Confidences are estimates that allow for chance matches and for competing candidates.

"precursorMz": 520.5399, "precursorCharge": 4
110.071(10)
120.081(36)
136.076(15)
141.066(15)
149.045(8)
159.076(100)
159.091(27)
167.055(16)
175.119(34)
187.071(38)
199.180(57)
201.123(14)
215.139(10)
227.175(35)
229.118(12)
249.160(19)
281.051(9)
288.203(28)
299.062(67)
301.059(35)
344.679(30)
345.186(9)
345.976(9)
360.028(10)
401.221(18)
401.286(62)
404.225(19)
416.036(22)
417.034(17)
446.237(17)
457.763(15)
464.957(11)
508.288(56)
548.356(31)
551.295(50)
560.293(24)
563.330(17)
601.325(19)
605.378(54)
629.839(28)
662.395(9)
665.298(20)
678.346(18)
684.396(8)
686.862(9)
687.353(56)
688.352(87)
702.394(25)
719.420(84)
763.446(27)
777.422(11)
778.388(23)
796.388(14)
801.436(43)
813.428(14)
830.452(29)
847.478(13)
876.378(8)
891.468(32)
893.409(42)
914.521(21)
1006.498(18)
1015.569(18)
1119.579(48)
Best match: ILLDHNANIDIQNGFLLR 99%
Elemental formula: C93H151N27O27
Precursor error: +1.5 ppm
Bonds covered: 11 of 17
Source protein: Ankyrin repeat and SOCS box protein 7 (ASB7, Q9H672)
Protein positions: 168-185
Species: Homo sapiens
Neutral mass: 2078.130 Da
Order not fixed by the main ion series: L3-A7, I9-D10
Annotated peaks: y1+ (175.119) | y2+ (288.203) | y3+ (401.286) | y4+ (548.356) | y5+ (605.378) | y6+ (719.420) | y7+ (847.478) | b2+ (227.175) | b7+ (777.422) | b8+ (891.468) | b8++ (446.237) | b10+ (1119.579) | b10++ (560.293) | y6-NH3+ (702.394) | y7-NH3+ (830.452) | b6-NH3++ (345.186) | a2+ (199.180) | Imm-H (110.071) | Imm-F (120.081)
Looks chimeric with: DANGWTLLHFSAAR/3 at m/z 520.27, with b2+ (187.071) | y4+ (404.225) | y5+ (551.295) | y6+ (688.352) | y7+ (801.436) | y8+ (914.521) | y9+ (1015.569)

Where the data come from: The specimen is from Homo sapiens. Cleaved with trypsin. Precursors were fragmented using HCD.